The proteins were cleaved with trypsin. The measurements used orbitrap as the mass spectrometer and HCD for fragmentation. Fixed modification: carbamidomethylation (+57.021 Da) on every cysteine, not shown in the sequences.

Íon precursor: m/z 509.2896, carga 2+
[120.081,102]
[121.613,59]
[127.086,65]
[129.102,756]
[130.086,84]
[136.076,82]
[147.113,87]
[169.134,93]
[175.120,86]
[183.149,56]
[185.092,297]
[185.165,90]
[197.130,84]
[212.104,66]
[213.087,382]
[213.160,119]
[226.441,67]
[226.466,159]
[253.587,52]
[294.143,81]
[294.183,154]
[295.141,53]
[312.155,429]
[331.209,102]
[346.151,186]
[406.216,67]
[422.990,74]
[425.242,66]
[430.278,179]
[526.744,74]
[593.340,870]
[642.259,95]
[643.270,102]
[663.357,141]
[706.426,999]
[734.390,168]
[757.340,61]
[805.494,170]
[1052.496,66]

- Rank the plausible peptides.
  DPVLYVVGR - 99%

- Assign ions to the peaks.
  - y1, 175.120
- y3, 331.209
- y4, 430.278
- y5, 593.340
- y6, 706.426
- y7, 805.494
- b2, 213.087
- b3, 312.155
- b4, 425.242
- b3-H2O, 294.143
- a2, 185.092
- internal PV-CO, 169.134
- internal VL-CO, 185.165
- internal PV, 197.130
- internal VL, 213.160
- imm. Y, 136.076

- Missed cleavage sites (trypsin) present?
  No missed cleavages.

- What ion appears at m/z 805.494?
  The ion observed at m/z 805.494 is y7. It represents the last 7 residues (VLYVVGR), charge 1+.

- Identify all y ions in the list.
  y1, y3, y4, y5, y6 and y7.